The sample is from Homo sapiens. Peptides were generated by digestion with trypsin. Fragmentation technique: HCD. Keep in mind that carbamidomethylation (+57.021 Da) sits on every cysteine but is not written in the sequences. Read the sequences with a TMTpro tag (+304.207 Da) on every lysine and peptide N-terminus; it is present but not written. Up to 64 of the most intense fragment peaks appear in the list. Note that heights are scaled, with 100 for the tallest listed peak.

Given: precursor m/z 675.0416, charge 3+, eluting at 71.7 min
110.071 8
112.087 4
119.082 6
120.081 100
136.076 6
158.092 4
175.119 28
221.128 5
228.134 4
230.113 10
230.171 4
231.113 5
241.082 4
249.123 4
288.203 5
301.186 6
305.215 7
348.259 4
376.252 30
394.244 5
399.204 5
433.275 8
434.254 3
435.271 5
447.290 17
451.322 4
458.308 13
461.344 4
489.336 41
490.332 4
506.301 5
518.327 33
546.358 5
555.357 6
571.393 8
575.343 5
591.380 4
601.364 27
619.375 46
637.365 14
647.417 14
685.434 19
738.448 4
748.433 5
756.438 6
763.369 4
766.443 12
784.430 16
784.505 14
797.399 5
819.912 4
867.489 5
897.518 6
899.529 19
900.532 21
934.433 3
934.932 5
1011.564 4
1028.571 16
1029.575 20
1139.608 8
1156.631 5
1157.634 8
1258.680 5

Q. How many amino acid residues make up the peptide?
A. Peptide length = 16 residues.

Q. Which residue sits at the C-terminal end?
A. R = arginine.

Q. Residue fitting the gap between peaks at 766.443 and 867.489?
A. The difference is 101.046, which corresponds to threonine (T), residue mass 101.048.

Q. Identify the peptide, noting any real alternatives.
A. AAATFTQEDVNLGLIR
ID confidence: very high, 99%

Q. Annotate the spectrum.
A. 112.087: Imm-R-NH3, 120.081: Imm-F, 158.092: y(1)-NH3, 175.119: y(1), 221.128: TF-CO internal, 228.134: NL internal, 230.113: TQ internal, 231.113: TF-H2O internal, 249.123: TF internal, 288.203: y(2), 305.215: cleaved tag, 348.259: a(1), 376.252: b(1), 447.290: b(2), 458.308: y(4), 490.332: a(3), 518.327: b(3), 571.393: y(5), 591.380: a(4), 601.364: b(4)-H2O, 619.375: b(4), 685.434: y(6), 738.448: a(5), 748.433: b(5)-H2O, 766.443: b(5), 784.505: y(7), 867.489: b(6), 899.529: y(8), 900.532: y(8)+i, 1028.571: y(9), 1029.575: y(9)+i, 1139.608: y(10)-NH3, 1156.631: y(10), 1157.634: y(10)+i

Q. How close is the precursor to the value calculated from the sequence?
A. m/z (calc) = 675.0430; error = -2.0 ppm.

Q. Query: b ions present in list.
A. b1, b2, b3, b4, b5 and b6.

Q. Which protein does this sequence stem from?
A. Extracellular matrix organizing protein FRAS1 (FRAS1, Q86XX4), residues 2501 to 2516.